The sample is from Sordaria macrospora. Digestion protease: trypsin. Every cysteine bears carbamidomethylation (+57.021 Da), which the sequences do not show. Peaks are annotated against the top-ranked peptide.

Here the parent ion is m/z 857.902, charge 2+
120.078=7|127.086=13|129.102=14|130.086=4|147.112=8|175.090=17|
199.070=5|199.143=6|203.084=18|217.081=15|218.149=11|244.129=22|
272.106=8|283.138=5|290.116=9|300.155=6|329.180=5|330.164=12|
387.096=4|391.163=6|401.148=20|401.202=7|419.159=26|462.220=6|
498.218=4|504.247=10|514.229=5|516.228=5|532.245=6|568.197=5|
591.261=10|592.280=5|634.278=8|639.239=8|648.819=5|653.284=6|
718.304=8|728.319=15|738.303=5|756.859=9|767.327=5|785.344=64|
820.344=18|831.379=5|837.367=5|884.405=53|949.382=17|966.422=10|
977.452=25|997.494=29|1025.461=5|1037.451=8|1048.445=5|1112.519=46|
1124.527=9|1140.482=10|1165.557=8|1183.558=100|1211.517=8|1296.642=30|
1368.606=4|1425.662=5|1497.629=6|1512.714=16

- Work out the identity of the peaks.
  147.112 y1 +K; 218.149 y2 +A; 462.220 y4 +DE; 591.261 y5 +E; 728.319 y6 +H; 785.344 y7 +G; 884.405 y8 +V; 997.494 y9 +I; 1112.519 y10 +D; 1183.558 y11 +A; 592.280 y11(2+); 1296.642 y12 +I; 648.819 y12(2+); 1512.714 y14 +SE; 756.859 y14(2+); 203.084 b2 +AM; 290.116 b3 +S; 419.159 b4 +E; 532.245 b5 +I; 718.304 b7 +AD; 831.379 b8 +I; 1124.527 b11 +VGH; 1368.606 b13 +ED; 129.102 y1-H2O; 130.086 y1-NH3; 329.180 y3-H2O; 330.164 y3-NH3; 767.327 y7-H2O; 1165.557 y11-H2O; 272.106 b3-H2O; 401.148 b4-H2O; 514.229 b5-H2O; 175.090 a2; 199.070 int(SE-H2O); 217.081 int(SE); 300.155 int(IAD); 401.202 int(SEIA)

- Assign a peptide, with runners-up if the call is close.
  AMSEIADIVGHEDEAK - 99%
Further peaks fit a co-eluting peptide: GAFDLASTNDVTESCK, charge 2, m/z 857.88; its peaks: 391.163 b4; 504.247 b5; 1140.482 y10; 1211.517 y11